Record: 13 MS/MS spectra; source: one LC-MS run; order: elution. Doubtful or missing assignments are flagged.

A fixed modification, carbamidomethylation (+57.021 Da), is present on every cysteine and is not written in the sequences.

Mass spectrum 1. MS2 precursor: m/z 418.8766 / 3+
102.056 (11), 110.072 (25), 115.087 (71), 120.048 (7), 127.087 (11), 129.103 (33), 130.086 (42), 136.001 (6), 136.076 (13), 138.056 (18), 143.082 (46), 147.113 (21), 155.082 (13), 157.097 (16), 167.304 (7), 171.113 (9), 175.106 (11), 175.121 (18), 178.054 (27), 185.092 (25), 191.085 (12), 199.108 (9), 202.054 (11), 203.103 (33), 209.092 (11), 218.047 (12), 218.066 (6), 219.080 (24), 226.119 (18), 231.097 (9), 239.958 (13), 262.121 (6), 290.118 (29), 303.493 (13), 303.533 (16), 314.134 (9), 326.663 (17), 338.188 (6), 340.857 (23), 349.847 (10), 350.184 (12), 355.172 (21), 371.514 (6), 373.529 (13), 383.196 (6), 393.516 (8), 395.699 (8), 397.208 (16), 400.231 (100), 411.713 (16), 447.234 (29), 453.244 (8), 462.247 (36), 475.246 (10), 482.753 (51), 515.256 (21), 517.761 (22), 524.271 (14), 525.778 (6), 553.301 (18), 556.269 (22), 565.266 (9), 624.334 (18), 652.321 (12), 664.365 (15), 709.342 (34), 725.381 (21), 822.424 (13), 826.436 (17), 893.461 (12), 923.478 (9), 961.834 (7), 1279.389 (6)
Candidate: AAM[+15.9949]AALGHDPQR via the M+1 peak - very strong
Bond coverage: 9 of 11; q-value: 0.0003
Peak assignments:
* 175.121 = y1+
* 400.231 = y3+
* 515.256 = y4+
* 652.321 = y5+
* 326.663 = y5++
* 709.342 = y6+
* 355.172 = y6++
* 822.424 = y7+
* 411.713 = y7++
* 893.461 = y8+
* 447.234 = y8++
* 482.753 = y9++
* 556.269 = y10++
* 143.082 = b2+
* 290.118 = b3+
* 524.271 = y10-CH4SO++
* 226.119 = b3-CH4SO+
* 115.087 = a2+
* 262.121 = a3+
* 397.208 = prec-CH4SO+++
* 171.113 = int. LG
* 191.085 = int. AM[+15.9949]-CO
* 219.080 = int. AM[+15.9949]
* 110.072 = imm(H)

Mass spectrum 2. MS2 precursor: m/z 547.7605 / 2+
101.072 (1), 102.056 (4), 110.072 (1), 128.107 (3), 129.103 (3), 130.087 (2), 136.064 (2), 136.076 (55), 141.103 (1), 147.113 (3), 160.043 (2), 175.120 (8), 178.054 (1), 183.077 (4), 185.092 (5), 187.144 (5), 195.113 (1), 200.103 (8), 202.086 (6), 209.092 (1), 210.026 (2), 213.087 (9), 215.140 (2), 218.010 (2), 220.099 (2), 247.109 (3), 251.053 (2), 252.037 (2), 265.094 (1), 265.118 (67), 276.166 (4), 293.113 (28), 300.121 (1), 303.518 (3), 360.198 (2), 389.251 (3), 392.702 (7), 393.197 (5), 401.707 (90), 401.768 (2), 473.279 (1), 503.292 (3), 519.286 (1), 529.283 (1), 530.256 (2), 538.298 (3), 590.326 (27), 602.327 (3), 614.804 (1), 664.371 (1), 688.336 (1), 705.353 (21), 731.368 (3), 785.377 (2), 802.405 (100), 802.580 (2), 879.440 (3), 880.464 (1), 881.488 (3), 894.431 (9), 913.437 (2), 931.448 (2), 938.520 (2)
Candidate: YEPDSNLSR[+14.0157] - weak
Peak assignments:
* 276.166 = y2+
* 389.251 = y3+
* 503.292 = y4+
* 590.326 = y5+
* 705.353 = y6+
* 802.405 = y7+
* 401.707 = y7++
* 931.448 = y8+
* 293.113 = b2+
* 785.377 = y7-NH3+
* 392.702 = y7-H2O++
* 393.197 = y7-NH3++
* 913.437 = y8-H2O+
* 265.118 = a2+
* 185.092 = int. PD-CO
* 213.087 = int. PD
* 300.121 = int. PDS
* 102.056 = imm(E)
* 136.076 = imm(Y)

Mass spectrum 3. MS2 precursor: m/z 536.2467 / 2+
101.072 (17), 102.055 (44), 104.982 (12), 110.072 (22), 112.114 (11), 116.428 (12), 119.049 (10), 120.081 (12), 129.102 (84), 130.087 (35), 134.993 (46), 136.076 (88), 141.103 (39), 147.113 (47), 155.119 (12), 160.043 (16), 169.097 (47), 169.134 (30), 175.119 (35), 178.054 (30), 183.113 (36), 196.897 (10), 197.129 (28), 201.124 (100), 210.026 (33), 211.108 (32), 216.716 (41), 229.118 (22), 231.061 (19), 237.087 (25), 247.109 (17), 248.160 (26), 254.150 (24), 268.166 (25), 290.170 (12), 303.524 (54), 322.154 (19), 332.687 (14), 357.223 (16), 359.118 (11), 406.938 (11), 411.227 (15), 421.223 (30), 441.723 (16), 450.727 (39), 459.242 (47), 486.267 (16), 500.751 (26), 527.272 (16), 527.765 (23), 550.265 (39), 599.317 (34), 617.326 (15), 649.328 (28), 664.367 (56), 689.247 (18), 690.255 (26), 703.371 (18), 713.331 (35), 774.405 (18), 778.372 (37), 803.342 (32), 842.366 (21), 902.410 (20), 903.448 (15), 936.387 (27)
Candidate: EVEYEVM[+15.9949]R via the M+1 peak - very strong
Bond coverage: 6 of 7; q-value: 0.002
Peak assignments:
* 175.119 = y1+
* 322.154 = y2+
* 421.223 = y3+
* 550.265 = y4+
* 713.331 = y5+
* 842.366 = y6+
* 229.118 = b2+
* 357.223 = y3-CH4SO+
* 486.267 = y4-CH4SO+
* 649.328 = y5-CH4SO+
* 778.372 = y6-CH4SO+
* 211.108 = b2-H2O+
* 102.055 = a1+
* 201.124 = a2+
* 136.076 = imm(Y)

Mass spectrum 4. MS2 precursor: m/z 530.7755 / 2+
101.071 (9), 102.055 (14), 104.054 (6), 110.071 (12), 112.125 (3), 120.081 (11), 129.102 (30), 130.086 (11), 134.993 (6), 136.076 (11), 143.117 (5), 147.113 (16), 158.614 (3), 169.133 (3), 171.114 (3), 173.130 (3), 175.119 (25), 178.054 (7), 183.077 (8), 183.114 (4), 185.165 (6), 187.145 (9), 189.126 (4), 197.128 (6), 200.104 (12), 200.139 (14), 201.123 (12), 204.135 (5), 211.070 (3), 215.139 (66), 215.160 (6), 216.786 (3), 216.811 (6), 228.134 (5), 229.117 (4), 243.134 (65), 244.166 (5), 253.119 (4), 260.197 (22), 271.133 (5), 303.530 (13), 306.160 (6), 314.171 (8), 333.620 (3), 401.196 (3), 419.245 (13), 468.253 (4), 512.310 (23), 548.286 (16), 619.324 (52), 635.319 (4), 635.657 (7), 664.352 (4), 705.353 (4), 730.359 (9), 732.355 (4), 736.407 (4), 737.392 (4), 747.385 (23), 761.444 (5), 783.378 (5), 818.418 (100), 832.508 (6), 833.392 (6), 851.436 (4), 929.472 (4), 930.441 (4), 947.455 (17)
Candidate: no peptide assigned

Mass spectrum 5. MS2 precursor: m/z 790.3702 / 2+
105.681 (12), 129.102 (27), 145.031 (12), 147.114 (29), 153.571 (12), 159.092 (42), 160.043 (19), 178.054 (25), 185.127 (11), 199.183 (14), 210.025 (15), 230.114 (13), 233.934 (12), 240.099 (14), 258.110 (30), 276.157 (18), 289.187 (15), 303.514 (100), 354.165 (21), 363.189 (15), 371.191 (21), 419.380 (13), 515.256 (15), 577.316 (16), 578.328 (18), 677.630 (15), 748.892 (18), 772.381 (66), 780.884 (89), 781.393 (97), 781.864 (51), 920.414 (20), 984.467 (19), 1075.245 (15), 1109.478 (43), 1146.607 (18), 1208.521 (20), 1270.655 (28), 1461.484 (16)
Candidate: QEIVDAQQDFEEK via the M+1 peak - strong
Bond coverage: 5 of 12; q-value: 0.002
Peak assignments:
* 147.114 = y1+
* 276.157 = y2+
* 1109.478 = y9+
* 1208.521 = y10+
* 258.110 = b2+
* 371.191 = b3+
* 129.102 = y1-H2O+
* 240.099 = b2-H2O+
* 354.165 = b3-NH3+
* 230.114 = a2+

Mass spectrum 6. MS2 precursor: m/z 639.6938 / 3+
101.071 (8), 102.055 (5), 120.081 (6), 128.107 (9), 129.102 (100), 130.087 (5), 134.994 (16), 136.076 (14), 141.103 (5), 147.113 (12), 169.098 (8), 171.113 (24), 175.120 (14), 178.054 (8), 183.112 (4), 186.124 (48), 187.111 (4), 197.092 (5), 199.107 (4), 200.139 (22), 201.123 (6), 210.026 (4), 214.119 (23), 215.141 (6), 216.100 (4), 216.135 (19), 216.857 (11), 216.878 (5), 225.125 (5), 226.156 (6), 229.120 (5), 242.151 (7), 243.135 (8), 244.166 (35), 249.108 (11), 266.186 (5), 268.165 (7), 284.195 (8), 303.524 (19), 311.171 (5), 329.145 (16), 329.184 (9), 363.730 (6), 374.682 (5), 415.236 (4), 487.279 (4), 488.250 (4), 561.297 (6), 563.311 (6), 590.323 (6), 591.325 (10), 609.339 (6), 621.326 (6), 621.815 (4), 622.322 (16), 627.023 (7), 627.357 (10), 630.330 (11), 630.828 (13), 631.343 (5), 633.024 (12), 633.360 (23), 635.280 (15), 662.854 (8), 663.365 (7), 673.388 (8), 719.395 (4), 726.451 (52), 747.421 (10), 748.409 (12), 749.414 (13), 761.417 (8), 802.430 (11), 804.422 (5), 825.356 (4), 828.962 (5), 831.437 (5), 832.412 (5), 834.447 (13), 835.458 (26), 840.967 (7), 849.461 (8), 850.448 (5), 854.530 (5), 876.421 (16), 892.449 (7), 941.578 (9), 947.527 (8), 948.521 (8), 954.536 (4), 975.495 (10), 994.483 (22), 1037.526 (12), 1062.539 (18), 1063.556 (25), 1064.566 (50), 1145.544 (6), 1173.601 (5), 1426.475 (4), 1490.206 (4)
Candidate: REGYELQVSKPEVILR via the M+1 peak - strong
Bond coverage: 6 of 15; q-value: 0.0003
Peak assignments:
* 175.120 = y1+
* 726.451 = y6+
* 363.730 = y6++
* 941.578 = y8+
* 635.280 = b5+
* 374.682 = b6++
* 876.421 = b7+
* 975.495 = b8+
* 488.250 = b8++
* 1173.601 = b10-NH3+
* 633.360 = prec-H2O+++
* 101.071 = imm(Q)
* 102.055 = imm(E)
* 136.076 = imm(Y)

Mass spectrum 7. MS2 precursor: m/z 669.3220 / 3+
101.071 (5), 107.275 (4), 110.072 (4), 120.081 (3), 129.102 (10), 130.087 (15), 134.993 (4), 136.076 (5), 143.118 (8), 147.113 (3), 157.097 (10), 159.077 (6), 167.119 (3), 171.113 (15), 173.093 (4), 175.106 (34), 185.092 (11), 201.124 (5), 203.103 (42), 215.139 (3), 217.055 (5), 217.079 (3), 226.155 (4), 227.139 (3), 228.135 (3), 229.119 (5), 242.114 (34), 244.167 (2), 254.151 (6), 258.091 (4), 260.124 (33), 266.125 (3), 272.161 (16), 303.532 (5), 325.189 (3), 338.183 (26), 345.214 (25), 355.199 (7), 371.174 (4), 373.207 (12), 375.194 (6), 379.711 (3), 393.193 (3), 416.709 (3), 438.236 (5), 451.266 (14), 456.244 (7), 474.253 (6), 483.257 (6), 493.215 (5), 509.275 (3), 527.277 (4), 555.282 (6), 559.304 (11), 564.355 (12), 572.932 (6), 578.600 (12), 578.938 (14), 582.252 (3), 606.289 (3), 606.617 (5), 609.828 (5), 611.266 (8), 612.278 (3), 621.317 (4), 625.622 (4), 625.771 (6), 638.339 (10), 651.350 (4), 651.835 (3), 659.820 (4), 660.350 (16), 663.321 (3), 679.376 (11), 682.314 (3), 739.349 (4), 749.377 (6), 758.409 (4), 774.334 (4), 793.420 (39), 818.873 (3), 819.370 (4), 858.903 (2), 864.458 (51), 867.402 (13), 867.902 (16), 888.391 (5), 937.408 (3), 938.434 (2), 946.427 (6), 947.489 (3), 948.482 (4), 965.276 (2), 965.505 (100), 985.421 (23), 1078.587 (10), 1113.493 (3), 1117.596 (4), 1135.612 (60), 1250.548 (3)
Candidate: LGTPCLIHQPNYSMMSR via the M+1 peak - very strong
Bond coverage: 12 of 16; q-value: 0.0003
Peak assignments:
* 393.193 = y3+
* 611.266 = y5+
* 774.334 = y6+
* 985.421 = y8+
* 493.215 = y8++
* 1113.493 = y9+
* 1250.548 = y10+
* 625.771 = y10++
* 682.314 = y11++
* 818.873 = y13++
* 867.402 = y14++
* 578.600 = y14+++
* 946.427 = y16++
* 171.113 = b2+
* 272.161 = b3+
* 1117.596 = b10+
* 559.304 = b10++
* 858.903 = y14-NH3++
* 254.151 = b3-H2O+
* 143.118 = a2+
* 244.167 = a3+
* 663.321 = prec-NH3+++
* 101.071 = imm(Q)
* 110.072 = imm(H)
* 136.076 = imm(Y)
* 578.938 = y14+++ isotope
* 819.370 = y13++ isotope
* 867.902 = y14++ isotope

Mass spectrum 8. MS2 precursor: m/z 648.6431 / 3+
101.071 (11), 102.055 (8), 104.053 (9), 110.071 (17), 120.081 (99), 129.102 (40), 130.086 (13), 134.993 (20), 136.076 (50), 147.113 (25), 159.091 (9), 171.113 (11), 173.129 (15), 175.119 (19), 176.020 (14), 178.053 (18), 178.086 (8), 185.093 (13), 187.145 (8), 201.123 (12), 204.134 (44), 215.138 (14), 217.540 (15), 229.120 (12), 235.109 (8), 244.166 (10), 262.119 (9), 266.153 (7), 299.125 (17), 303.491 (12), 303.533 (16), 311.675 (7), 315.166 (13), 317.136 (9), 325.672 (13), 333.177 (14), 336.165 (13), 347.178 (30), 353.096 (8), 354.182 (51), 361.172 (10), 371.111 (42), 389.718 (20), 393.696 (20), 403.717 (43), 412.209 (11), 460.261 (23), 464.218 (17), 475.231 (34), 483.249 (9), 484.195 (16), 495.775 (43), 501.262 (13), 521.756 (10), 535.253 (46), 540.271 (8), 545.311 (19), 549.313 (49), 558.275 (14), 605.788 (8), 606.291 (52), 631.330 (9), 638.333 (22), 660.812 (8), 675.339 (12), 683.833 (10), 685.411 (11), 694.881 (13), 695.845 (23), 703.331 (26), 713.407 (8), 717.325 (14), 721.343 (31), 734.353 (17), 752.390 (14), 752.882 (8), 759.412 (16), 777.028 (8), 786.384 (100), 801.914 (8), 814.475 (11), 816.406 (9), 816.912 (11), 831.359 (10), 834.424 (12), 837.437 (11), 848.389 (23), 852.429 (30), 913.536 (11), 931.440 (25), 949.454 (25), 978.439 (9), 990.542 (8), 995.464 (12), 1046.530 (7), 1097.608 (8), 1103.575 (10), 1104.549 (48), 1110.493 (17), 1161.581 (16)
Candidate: [+42.0106]-HHIAGYLDFNQAAMEGK - moderate
Peak assignments:
* 147.113 = y1+
* 204.134 = y2+
* 333.177 = y3+
* 464.218 = y4+
* 535.253 = y5+
* 606.291 = y6+
* 734.353 = y7+
* 848.389 = y8+
* 995.464 = y9+
* 1110.493 = y10+
* 317.136 = b2+
* 501.262 = b4+
* 558.275 = b5+
* 721.343 = b6+
* 361.172 = b6++
* 834.424 = b7+
* 949.454 = b8+
* 475.231 = b8++
* 605.788 = b10++
* 129.102 = y1-H2O+
* 130.086 = y1-NH3+
* 315.166 = y3-H2O+
* 717.325 = y7-NH3+
* 831.359 = y8-NH3+
* 978.439 = y9-NH3+
* 299.125 = b2-H2O+
* 412.209 = b3-H2O+
* 483.249 = b4-H2O+
* 540.271 = b5-H2O+
* 703.331 = b6-H2O+
* 816.406 = b7-H2O+
* 931.440 = b8-H2O+
* 660.812 = b11-H2O++
* 201.123 = int. LD-CO
* 229.120 = int. LD
* 262.119 = int. FN
* 101.071 = imm(Q)
* 102.055 = imm(E)
* 104.053 = imm(M)
* 110.071 = imm(H)
* 120.081 = imm(F)
* 136.076 = imm(Y)

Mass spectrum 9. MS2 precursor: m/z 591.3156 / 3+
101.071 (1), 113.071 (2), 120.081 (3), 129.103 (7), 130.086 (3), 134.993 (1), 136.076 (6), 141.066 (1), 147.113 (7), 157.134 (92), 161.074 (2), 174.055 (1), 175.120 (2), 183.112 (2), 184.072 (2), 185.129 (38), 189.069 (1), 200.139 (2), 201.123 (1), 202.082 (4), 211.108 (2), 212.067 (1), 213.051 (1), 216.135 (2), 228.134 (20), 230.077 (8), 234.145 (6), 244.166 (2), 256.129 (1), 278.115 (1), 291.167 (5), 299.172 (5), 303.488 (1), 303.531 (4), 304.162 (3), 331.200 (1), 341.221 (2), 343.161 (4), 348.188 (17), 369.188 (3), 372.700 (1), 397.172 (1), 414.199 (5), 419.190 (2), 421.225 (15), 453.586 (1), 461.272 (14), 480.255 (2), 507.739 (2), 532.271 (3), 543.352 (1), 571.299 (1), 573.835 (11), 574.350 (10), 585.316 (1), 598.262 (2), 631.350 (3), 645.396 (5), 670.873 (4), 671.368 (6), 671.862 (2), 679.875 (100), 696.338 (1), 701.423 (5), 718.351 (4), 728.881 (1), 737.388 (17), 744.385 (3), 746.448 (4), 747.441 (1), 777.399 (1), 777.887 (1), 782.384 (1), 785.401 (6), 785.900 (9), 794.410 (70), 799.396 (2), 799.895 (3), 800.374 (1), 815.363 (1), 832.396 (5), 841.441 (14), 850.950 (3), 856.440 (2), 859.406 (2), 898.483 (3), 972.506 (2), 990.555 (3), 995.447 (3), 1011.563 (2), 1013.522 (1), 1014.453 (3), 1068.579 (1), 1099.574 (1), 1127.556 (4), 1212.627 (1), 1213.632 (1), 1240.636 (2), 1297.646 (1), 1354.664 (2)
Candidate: unassigned

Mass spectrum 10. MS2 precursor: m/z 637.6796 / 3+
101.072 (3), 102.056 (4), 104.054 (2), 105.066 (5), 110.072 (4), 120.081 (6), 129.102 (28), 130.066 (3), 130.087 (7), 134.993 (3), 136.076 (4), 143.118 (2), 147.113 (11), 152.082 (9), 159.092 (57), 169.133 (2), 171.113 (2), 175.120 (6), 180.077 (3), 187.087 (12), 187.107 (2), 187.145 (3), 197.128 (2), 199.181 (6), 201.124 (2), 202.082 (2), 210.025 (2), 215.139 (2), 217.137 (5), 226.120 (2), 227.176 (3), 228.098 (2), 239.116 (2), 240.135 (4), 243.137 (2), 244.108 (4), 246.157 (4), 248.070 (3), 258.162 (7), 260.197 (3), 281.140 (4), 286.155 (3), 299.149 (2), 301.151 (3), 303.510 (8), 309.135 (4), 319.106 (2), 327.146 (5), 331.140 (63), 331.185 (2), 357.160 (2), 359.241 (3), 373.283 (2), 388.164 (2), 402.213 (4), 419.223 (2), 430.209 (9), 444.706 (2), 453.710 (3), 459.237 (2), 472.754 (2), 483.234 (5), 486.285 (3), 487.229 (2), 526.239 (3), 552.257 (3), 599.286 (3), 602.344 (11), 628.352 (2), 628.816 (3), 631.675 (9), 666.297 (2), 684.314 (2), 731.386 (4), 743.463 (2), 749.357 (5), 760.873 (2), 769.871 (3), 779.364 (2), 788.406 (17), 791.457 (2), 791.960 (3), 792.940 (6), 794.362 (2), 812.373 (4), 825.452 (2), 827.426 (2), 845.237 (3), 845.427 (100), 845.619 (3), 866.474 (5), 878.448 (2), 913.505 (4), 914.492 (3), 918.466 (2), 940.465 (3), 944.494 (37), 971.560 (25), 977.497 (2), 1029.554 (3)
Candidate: [+42.0106]-HFGVSNQKPMQIELLK - strong
Bond coverage: 10 of 15; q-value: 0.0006
Peak assignments:
* 147.113 = y1+
* 260.197 = y2+
* 373.283 = y3+
* 187.145 = y3++
* 743.463 = y6+
* 971.560 = y8+
* 486.285 = y8++
* 792.940 = y14++
* 866.474 = y15++
* 180.077 = b1+
* 327.146 = b2+
* 483.234 = b4+
* 684.314 = b6+
* 812.373 = b7+
* 940.465 = b8+
* 769.871 = b13++
* 129.102 = y1-H2O+
* 130.087 = y1-NH3+
* 309.135 = b2-H2O+
* 552.257 = b5-H2O+
* 666.297 = b6-H2O+
* 794.362 = b7-H2O+
* 760.873 = b13-H2O++
* 152.082 = a1+
* 299.149 = a2+
* 631.675 = prec-H2O+++
* 301.151 = int. VSN
* 357.160 = int. PMQ
* 599.286 = int. PMQIE
* 101.072 = imm(Q)
* 102.056 = imm(E)
* 104.054 = imm(M)
* 110.072 = imm(H)
* 120.081 = imm(F)

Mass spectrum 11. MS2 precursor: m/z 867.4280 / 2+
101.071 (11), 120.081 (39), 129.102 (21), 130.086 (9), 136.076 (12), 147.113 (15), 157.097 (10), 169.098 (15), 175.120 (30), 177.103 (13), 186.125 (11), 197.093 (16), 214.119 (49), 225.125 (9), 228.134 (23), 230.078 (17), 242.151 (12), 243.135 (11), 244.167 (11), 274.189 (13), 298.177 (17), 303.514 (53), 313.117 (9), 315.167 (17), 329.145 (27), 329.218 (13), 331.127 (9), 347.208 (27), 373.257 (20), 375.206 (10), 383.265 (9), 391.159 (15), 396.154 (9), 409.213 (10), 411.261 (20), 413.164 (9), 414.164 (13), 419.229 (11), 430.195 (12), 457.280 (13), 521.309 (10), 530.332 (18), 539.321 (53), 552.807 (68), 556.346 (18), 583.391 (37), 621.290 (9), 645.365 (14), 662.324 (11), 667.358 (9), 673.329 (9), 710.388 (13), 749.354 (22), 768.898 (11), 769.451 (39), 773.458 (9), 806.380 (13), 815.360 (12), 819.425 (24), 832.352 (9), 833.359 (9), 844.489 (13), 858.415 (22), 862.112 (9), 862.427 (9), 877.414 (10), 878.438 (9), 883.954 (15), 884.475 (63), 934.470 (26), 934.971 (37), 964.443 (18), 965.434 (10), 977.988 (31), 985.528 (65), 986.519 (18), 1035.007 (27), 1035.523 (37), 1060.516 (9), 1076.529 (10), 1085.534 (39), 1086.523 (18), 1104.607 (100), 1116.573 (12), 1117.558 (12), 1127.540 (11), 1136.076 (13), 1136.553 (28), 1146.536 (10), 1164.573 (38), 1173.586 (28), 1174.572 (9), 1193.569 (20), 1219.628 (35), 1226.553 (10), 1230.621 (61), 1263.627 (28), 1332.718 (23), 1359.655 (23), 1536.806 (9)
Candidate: LGGFEGGMTN[+0.9840]GEPIVVR - very strong
Bond coverage: 12 of 16; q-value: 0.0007
Peak assignments:
* 175.120 = y1+
* 274.189 = y2+
* 373.257 = y3+
* 583.391 = y5+
* 769.451 = y7+
* 884.475 = y8+
* 985.528 = y9+
* 1116.573 = y10+
* 1173.586 = y11+
* 1230.621 = y12+
* 1359.655 = y13+
* 228.134 = b3+
* 375.206 = b4+
* 832.352 = b9-H2O+
* 347.208 = a4+
* 858.415 = prec-H2O++
* 391.159 = int. GGFE
* 120.081 = imm(F)
* 833.359 = b9-H2O+ isotope

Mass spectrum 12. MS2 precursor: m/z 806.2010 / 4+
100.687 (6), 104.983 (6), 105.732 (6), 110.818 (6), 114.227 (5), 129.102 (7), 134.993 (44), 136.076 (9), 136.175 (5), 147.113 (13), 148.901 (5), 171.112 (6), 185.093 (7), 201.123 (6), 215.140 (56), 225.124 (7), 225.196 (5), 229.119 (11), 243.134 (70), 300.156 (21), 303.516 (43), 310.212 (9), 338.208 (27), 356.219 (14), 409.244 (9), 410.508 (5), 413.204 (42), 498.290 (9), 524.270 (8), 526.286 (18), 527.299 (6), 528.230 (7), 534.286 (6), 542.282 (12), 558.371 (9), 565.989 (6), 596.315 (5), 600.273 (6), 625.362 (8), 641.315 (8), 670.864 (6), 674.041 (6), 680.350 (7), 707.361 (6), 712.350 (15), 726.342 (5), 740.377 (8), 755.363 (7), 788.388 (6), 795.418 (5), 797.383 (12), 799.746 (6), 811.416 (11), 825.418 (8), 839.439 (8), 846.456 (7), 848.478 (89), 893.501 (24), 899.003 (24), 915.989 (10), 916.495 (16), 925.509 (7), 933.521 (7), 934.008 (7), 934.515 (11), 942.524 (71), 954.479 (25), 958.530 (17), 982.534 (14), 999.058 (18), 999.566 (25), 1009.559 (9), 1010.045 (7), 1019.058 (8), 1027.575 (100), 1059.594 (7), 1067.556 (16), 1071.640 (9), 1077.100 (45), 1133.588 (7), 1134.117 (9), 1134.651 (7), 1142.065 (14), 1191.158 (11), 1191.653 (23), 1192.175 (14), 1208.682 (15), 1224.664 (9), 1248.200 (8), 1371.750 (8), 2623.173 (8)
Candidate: ELIADPSIDIVGISTPNLYHSEIAIAALRK via the M+2 peak - very strong
Bond coverage: 15 of 29; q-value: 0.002
Peak assignments:
* 147.113 = y1+
* 558.371 = y5+
* 1071.640 = y10+
* 1371.750 = y12+
* 848.478 = y15++
* 565.989 = y15+++
* 899.003 = y16++
* 942.524 = y17++
* 999.058 = y18++
* 1027.575 = y19++
* 1077.100 = y20++
* 1191.158 = y22++
* 893.501 = y25+++
* 243.134 = b2+
* 356.219 = b3+
* 542.282 = b5+
* 839.439 = b8+
* 954.479 = b9+
* 1067.556 = b10+
* 129.102 = y1-H2O+
* 933.521 = y17-H2O++
* 934.008 = y17-NH3++
* 1019.058 = y19-NH3++
* 225.124 = b2-H2O+
* 338.208 = b3-H2O+
* 409.244 = b4-H2O+
* 524.270 = b5-H2O+
* 215.140 = a2+
* 171.112 = int. GI
* 185.093 = int. PS
* 201.123 = int. SI
* 229.119 = int. ID
* 300.156 = int. IAD
* 413.204 = int. DPSI
* 526.286 = int. PSIDI
* 136.076 = imm(Y)
* 934.515 = y17-NH3++ isotope
* 999.566 = y18++ isotope
* 1191.653 = y22++ isotope

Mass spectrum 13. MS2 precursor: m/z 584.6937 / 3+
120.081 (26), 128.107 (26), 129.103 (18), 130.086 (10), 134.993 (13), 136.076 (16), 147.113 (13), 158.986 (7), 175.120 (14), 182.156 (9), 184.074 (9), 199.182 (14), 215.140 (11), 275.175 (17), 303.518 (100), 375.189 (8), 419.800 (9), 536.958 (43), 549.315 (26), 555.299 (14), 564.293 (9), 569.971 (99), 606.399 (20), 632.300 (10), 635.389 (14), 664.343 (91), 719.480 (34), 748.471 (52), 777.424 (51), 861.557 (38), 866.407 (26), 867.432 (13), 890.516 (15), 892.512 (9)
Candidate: AAPKPVALIILDGFGIR via the M+1 peak - weak; alternatively AAPKPVALIILDGFGLR via the M+1 peak - weak
These differ only by I and L, which have the same mass.
Peak assignments (first sequence):
* 175.120 = y1+
* 549.315 = y5+
* 664.343 = y6+
* 777.424 = y7+
* 890.516 = y8+
* 635.389 = b7+
* 748.471 = b8+
* 861.557 = b9+
* 606.399 = int. PKPVAL
* 120.081 = imm(F)

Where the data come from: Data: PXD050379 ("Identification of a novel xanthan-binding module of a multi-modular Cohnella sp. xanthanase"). Species: Cohnella sp. Recorded for this sample: strain: 56 VKM B-36720; genome: JAZDQE000000000; material: culture supernatant (secretome); extract: in-gel tryptic digest. Digest: trypsin. Acquisition: HCD on Q Exactive HF.